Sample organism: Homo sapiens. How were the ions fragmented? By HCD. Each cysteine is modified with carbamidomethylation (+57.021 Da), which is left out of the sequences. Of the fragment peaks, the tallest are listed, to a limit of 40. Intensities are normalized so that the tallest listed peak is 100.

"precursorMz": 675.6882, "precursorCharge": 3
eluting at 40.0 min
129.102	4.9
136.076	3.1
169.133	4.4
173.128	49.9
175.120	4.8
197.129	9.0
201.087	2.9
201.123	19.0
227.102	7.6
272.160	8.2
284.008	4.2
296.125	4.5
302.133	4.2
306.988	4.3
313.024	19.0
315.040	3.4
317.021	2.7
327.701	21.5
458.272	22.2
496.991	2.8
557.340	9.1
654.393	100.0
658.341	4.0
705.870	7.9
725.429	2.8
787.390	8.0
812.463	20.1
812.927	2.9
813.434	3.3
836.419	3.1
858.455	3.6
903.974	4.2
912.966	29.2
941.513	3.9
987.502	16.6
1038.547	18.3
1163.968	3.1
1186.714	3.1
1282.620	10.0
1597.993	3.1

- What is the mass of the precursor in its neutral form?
  Computed: 2024.043 Da. Method: (m/z − 1.00728) × 3.

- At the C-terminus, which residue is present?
  Arginine, i.e. R.

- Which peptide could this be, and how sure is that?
  1) SIAETLKDEPESAPVSPVR [confident]

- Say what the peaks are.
  654.393: y(6) | 173.128: a(2) | 912.966: y(17) 2+ | 458.272: y(4) | 327.701: y(6) 2+ | 812.463: y(8) | 201.123: b(2) | 1038.547: y(10) | 987.502: b(9) | 1282.620: y(12) | 557.340: y(5) | 197.129: PV internal | 272.160: b(3) | 705.870: y(13) 2+ | 227.102: EP internal | 175.120: y(1) | 169.133: PV-CO internal | 903.974: y(17)-H2O 2+ | 302.133: AET internal | 941.513: y(9) | 858.455: b(8) | 813.434: y(15) 2+ M+1 | 812.927: y(15) 2+ | 201.087: AE internal | 725.429: y(7)